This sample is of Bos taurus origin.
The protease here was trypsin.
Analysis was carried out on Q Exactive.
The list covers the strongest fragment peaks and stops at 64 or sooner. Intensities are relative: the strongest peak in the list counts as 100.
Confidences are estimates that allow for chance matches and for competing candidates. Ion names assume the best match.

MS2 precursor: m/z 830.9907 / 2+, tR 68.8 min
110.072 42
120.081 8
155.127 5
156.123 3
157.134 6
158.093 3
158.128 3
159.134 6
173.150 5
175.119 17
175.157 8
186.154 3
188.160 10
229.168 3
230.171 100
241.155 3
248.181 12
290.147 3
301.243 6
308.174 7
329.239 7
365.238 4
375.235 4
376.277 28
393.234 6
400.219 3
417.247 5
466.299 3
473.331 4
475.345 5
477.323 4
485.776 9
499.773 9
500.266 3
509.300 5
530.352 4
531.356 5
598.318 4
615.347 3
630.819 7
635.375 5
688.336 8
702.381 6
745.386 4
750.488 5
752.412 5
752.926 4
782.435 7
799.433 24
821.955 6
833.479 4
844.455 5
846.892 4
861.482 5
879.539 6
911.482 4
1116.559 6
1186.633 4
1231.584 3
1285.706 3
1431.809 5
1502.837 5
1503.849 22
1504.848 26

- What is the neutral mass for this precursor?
  It comes to 1659.967 Da, via (m/z − 1.00728) × 2.

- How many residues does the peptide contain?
  Length: 7 residues.

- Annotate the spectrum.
  376.277 = y1+; 475.345 = y2+; 635.375 = y3+; 782.435 = y4+; 911.482 = y5+; 393.234 = b1+; 750.488 = b2+; 879.539 = b3+; 1186.633 = b5+; 1285.706 = b6+; 365.238 = a1+; 120.081 = F immonium; 230.171 = tag ion

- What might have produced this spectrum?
  1. (+229.16)-YK(+229.16)EFC(+57.02)VK(+229.16), almost certain

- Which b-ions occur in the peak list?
  b1, b2, b3, b5 and b6.

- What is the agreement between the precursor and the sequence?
  The theoretical m/z is 830.9886, which gives an error of +2.5 ppm.

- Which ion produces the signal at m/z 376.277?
  The ion y1+ accounts for m/z 376.277: the last residue (K), charge 1+.